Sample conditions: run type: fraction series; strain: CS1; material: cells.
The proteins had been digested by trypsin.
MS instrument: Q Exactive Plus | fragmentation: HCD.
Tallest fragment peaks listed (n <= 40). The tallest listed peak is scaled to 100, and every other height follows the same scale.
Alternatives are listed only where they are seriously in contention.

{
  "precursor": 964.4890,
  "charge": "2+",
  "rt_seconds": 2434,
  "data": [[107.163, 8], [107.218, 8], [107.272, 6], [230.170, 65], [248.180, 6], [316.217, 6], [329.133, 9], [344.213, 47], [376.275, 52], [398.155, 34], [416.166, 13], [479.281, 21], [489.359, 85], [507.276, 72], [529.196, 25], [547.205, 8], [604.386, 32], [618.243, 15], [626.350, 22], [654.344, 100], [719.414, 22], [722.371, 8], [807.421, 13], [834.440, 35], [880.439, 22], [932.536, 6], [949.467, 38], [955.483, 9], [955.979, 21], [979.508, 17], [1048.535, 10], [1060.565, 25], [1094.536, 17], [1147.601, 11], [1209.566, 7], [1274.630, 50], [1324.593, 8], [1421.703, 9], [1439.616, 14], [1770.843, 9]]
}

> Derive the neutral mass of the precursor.
From (m/z − 1.00728) × 2 we get 1926.963 Da.

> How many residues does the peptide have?
It has 12 residues.

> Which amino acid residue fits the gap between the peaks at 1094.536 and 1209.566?
The separation is 115.030, consistent with aspartate (D) at residue mass 115.027.

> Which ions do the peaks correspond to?
230.170 [cleaved tag], 316.217 [a1], 344.213 [b1], 376.275 [y1], 479.281 [a2], 489.359 [y2], 507.276 [b2], 604.386 [y3], 626.350 [a3], 654.344 [b3], 719.414 [y4], 834.440 [y5], 880.439 [b5], 949.467 [y6], 955.483 [prec-18^2], 955.979 [prec-17^2], 979.508 [b6], 1048.535 [y7], 1094.536 [b7], 1209.566 [b8], 1274.630 [y9], 1324.593 [b9], 1421.703 [y10], 1439.616 [b10]

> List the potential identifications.
1) (+229.16)-NYFPEVN(+0.98)DDDLK(+229.16) 99%